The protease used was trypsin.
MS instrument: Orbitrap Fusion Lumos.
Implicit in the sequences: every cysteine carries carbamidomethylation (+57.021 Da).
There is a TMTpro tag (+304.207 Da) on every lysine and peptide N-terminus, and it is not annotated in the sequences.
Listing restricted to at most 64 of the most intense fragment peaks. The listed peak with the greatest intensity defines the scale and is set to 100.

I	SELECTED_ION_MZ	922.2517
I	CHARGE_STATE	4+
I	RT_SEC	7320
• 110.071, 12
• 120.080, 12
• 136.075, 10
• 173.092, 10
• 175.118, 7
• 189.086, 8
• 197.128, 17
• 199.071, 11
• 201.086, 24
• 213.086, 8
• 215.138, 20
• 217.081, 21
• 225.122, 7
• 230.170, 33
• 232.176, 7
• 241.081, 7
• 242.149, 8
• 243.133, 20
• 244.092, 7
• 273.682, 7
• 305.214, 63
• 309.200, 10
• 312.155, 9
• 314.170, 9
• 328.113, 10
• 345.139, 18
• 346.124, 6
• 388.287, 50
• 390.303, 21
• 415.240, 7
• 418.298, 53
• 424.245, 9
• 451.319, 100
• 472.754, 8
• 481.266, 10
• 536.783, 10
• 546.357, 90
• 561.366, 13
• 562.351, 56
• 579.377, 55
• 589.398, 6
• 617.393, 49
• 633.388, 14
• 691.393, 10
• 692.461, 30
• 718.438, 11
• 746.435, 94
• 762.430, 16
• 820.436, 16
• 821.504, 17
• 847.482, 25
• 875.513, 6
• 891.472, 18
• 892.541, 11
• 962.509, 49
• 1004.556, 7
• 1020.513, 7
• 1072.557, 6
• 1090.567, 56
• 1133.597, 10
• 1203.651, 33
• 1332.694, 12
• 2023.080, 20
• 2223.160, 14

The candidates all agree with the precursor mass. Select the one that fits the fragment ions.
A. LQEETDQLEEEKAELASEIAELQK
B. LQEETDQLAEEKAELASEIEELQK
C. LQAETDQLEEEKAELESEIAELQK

LQAETDQLEEEKAELESEIAELQK (C). b and y ions with a match: 8 for A, 10 for B and 16 for C.

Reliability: 99%
Annotated peaks: 173.092: int AE-28, 189.086: int TD-28, 199.071: int TD-18, 201.086: int AE, 215.138: int LE-28, 217.081: int TD, 225.122: int LE-18, 242.149: int QL, 243.133: int LE, 244.092: int DQ, 305.214: intact tag, 314.170: int AEL, 328.113: int ETD-18, 345.139: int TDQ, 346.124: int ETD, 390.303: a1, 418.298: b1, 451.319: y1, 546.357: b2, 561.366: y2-18, 562.351: y2-17, 579.377: y2, 589.398: a3, 617.393: b3, 633.388: int EKA, 691.393: int EEK, 692.461: y3, 718.438: a4, 746.435: b4, 762.430: int EEKA, 820.436: int EEEK, 821.504: y4, 847.482: b5, 875.513: y5-17, 892.541: y5, 962.509: b6, 1072.557: b7-18, 1090.567: b7, 1203.651: b8, 1332.694: b9, 2023.080: b12, 2223.160: b14